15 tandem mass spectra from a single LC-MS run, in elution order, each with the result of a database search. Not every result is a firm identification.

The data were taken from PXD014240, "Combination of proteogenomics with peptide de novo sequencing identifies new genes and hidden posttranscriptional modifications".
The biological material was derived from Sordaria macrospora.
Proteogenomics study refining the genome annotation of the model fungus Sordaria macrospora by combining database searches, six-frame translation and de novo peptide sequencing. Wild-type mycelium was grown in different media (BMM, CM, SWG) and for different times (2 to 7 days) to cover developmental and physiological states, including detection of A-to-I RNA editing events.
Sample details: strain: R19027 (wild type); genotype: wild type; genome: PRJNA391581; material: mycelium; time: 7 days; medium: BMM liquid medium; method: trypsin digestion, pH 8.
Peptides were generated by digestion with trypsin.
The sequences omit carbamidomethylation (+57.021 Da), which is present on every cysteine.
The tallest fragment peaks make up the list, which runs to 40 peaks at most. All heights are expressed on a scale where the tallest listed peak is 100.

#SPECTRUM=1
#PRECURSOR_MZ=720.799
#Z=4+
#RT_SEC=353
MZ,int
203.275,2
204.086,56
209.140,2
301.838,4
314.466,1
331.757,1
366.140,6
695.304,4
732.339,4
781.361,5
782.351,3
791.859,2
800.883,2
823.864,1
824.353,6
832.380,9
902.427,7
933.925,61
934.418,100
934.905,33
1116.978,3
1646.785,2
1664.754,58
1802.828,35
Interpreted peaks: nothing assigned
Call: no reliable match
Measured neutral mass: 2879.167 Da

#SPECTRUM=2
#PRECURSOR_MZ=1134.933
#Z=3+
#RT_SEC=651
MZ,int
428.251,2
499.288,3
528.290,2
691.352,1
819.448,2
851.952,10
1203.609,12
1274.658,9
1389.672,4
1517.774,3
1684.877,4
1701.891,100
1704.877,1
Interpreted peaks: nothing assigned
Call: no peptide assigned
Measured neutral mass: 3401.777 Da

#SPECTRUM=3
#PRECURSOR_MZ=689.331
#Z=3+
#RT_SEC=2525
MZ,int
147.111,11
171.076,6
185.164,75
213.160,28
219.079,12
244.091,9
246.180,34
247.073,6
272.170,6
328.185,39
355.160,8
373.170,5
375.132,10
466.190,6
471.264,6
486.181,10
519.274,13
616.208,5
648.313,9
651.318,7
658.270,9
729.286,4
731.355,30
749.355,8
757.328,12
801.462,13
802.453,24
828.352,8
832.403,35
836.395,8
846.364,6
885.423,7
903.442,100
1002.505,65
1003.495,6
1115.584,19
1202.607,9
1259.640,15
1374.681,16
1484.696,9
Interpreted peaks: nothing assigned
Call: unknown
Measured neutral mass: 2064.971 Da

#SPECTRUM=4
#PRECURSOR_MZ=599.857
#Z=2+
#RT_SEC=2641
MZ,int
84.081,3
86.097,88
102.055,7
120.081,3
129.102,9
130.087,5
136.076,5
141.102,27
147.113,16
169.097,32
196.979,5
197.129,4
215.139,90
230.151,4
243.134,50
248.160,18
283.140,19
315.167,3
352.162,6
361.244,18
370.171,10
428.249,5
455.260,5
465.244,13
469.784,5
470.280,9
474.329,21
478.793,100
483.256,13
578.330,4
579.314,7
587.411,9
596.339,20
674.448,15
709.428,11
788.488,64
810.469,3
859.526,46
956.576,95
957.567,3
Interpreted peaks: nothing assigned
Call: unassigned
Measured neutral mass: 1197.699 Da

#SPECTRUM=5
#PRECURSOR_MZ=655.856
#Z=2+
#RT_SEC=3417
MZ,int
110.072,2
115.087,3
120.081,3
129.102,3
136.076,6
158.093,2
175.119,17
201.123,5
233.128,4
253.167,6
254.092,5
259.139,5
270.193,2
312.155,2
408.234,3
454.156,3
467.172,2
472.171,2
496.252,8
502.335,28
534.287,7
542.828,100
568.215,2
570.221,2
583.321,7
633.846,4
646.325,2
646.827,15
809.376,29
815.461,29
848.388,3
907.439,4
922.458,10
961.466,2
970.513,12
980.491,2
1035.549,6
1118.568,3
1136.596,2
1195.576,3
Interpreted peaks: y1 +R at 175.119, b3 +(pyro)-QSI at 312.155, b8 at 922.458, b9 +I at 1035.549, b10 +T at 1136.596, y1-NH3 at 158.093, y2-NH3 at 259.139
Call: (pyro)-QSIDIERPITR, low, 40% / KFKLCISMQR, very low, 15%
More than one sequence is compatible with the scan.
Measured neutral mass: 1309.697 Da

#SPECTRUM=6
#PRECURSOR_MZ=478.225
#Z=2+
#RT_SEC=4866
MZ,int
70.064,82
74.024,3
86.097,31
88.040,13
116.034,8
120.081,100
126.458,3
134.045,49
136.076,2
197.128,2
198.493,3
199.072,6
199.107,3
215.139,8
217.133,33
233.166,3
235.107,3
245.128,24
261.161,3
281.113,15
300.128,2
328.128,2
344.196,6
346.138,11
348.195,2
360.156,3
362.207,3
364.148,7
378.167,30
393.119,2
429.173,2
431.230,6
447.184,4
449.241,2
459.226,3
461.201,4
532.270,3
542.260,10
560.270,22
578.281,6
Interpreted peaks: nothing assigned
Call: not identified
Measured neutral mass: 954.435 Da

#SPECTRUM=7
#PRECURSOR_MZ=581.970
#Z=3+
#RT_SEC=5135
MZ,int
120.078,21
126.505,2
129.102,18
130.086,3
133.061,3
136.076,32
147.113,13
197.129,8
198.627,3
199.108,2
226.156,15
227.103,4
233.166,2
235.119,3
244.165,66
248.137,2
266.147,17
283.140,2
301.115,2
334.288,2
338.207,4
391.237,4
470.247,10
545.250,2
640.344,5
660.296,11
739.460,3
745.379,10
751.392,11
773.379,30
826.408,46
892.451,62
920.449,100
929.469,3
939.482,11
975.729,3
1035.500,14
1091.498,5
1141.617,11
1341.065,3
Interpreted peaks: nothing assigned
Call: none found
Measured neutral mass: 1742.888 Da

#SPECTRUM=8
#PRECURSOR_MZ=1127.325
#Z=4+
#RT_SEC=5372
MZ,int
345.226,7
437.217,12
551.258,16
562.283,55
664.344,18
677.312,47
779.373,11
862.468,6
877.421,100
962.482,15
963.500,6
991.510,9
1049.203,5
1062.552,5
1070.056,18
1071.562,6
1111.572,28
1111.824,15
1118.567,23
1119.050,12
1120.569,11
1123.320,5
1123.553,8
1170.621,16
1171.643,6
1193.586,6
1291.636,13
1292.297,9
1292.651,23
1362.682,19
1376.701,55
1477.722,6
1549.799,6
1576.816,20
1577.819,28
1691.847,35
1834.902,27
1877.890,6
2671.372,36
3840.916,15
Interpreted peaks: nothing assigned
Call: none found
Measured neutral mass: 4505.271 Da

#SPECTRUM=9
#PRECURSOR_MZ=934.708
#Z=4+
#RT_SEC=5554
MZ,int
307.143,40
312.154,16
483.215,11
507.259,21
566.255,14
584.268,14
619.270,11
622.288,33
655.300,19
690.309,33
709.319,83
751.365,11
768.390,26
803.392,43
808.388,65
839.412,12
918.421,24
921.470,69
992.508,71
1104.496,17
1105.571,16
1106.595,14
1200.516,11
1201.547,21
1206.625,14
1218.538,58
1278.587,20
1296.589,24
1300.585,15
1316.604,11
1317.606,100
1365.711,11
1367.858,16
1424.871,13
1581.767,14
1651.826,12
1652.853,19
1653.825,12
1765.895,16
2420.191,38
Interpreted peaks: nothing assigned
Call: unknown
Measured neutral mass: 3734.803 Da
Part of the spectrum fits: FPSESAAINGENVPVDGNTAIADTGTTLALVSDTVCK [z=4] - y2 at 307.143, y4 at 507.259, b6 at 619.270, y5 at 622.288, b7 at 690.309, y6 at 709.319, b8 at 803.392, y7 at 808.388, y8 at 921.470, y9 at 992.508, b13 at 1316.604, y16 at 1651.826

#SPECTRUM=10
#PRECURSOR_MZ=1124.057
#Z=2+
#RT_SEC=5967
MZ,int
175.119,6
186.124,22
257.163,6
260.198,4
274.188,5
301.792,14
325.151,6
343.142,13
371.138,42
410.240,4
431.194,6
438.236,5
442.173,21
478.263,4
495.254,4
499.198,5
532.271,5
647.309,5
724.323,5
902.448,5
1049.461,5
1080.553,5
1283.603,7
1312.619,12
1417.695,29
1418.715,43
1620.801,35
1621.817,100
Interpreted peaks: nothing assigned
Call: no peptide assigned
Measured neutral mass: 2246.099 Da

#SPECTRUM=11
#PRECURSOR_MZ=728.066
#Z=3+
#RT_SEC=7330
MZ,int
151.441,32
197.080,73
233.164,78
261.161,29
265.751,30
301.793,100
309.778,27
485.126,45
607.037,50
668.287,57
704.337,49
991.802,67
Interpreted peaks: nothing assigned
Call: unknown
Measured neutral mass: 2181.176 Da

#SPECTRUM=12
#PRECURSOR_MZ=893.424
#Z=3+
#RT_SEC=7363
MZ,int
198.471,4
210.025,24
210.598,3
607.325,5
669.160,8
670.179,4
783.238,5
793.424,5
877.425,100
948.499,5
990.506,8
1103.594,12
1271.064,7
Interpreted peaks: nothing assigned
Call: no peptide assigned
Measured neutral mass: 2677.250 Da

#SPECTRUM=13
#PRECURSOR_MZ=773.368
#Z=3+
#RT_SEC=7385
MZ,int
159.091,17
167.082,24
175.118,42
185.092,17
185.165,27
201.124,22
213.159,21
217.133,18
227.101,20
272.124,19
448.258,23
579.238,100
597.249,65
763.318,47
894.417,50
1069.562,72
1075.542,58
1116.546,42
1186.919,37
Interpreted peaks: nothing assigned
Call: unknown
Measured neutral mass: 2317.082 Da

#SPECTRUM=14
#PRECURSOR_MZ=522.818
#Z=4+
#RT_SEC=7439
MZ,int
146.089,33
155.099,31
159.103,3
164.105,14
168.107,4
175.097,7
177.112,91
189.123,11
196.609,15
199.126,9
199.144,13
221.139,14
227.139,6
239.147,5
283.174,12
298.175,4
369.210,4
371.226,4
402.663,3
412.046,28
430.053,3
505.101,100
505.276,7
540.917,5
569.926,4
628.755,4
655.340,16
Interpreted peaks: nothing assigned
Call: no peptide assigned
Measured neutral mass: 2087.243 Da

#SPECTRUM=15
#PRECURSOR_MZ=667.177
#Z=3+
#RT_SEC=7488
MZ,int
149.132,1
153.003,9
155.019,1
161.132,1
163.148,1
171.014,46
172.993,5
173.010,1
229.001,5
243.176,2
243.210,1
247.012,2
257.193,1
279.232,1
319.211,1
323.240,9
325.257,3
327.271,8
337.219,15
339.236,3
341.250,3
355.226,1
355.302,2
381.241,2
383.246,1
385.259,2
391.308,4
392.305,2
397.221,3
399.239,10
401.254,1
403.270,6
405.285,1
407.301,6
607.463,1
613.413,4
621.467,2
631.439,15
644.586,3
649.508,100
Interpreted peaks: nothing assigned
Call: unknown
Measured neutral mass: 1998.509 Da